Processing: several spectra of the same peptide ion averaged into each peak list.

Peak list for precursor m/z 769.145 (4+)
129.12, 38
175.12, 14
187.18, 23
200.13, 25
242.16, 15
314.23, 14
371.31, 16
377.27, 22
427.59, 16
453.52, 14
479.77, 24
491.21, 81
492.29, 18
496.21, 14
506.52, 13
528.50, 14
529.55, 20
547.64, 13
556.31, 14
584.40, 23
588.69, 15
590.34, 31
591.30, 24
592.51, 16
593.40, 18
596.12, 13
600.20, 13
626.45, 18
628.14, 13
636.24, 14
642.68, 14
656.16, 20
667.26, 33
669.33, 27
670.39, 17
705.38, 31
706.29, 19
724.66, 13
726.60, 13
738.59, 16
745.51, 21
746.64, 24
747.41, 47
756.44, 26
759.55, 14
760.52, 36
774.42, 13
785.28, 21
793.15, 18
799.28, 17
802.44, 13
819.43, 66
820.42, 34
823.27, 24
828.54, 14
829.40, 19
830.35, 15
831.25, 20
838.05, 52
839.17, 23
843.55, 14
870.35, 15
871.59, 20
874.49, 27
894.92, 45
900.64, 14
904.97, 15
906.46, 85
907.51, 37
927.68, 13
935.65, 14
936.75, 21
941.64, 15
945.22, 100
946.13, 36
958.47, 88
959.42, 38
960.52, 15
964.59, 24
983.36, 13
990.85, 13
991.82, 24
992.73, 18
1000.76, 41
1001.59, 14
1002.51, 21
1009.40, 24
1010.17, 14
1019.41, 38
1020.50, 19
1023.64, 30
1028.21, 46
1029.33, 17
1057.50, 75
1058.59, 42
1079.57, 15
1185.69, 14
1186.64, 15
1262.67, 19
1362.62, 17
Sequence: AKIDQLSSDVQTLNAKVDQLSNDVNAMR - almost certain
Share of listed intensity explained: 48%; From protein: Major outer membrane lipoprotein Lpp (lpp, P69776); Protein positions: 25-52; Protein's organism: Escherichia coli; Order taken from the database: A1-K2, I3-Q5, N14-A15, K16-V17, D18-Q19, A26-M27
Peak assignments:
- y1, 175.12
- b2, 200.13
- y3, 377.27
- b9²⁺, 479.77
- y4, 491.21
- y4 M+1, 492.29
- b10²⁺, 529.55
- b5, 556.31
- y5, 590.34
- b11²⁺, 593.40
- b6, 669.33
- y6, 705.38
- y13²⁺, 745.51
- b7, 756.44
- b15²⁺, 793.15
- y7, 819.43
- y7 M+1, 820.42
- y15²⁺, 838.05
- b8, 843.55
- y16²⁺, 894.92
- y8, 906.46
- y8 M+1, 907.51
- y17²⁺, 945.22
- b9, 958.47
- b9 M+1, 959.42
- y18²⁺, 1009.40
- y9, 1019.41
- y9 M+1, 1020.50
- b19²⁺, 1028.21
- b10, 1057.50
- b11, 1185.69
- y11, 1262.67

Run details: Organism: Escherichia coli. Frag. method: HCD. The fragment scans are low resolution (about ±0.5 m/z).